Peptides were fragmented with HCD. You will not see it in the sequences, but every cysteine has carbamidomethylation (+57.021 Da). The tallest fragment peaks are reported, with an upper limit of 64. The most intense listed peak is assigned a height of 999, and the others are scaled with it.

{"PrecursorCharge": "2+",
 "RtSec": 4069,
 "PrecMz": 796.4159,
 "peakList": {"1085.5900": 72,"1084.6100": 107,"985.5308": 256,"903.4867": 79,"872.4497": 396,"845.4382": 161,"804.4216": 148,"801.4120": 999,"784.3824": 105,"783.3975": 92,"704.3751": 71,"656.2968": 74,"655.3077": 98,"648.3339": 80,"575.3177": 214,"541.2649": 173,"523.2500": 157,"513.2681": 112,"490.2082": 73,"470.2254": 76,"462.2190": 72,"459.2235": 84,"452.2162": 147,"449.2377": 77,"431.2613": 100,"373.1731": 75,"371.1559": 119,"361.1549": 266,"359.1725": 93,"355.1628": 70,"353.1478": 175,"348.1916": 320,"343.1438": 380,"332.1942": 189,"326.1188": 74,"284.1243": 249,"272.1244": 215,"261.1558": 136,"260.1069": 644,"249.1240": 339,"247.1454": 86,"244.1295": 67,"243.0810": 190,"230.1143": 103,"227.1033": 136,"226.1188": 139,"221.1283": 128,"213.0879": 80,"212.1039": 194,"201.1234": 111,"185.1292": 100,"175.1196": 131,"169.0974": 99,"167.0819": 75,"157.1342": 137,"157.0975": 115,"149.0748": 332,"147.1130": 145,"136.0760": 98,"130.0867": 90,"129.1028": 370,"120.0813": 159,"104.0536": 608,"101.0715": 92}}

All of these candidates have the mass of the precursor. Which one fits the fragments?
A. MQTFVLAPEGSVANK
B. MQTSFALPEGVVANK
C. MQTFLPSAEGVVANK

Answer: A, MQTFVLAPEGSVANK. Ion matches (b and y): 11 for A, 6 for B and 7 for C.

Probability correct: 0.90
Peak identities: 101.0715 is immonium Q; 104.0536 is immonium M; 120.0813 is immonium F; 129.1028 is y1-H2O; 130.0867 is y1-NH3; 147.1130 is y1; 157.1342 is internal-LA-CO; 169.0974 is internal-AP; 185.1292 is internal-LA; 212.1039 is internal-QT-H2O; 221.1283 is internal-TF-CO; 227.1033 is internal-PE; 230.1143 is internal-QT; 243.0810 is b2-NH3; 244.1295 is y2-NH3; 247.1454 is internal-FV; 249.1240 is internal-TF; 260.1069 is b2; 261.1558 is y2; 284.1243 is internal-PEG; 332.1942 is y3; 343.1438 is b3-H2O; 348.1916 is internal-TFV; 355.1628 is internal-APEG; 361.1549 is b3; 371.1559 is internal-PEGS; 373.1731 is internal-EGSV; 431.2613 is y4; 470.2254 is internal-PEGSV; 490.2082 is b4-H2O; 541.2649 is internal-PEGSVA; 575.3177 is y6; 783.3975 is y8-H2O; 784.3824 is y8-NH3; 801.4120 is y8; 872.4497 is y9; 985.5308 is y10; 1084.6100 is y11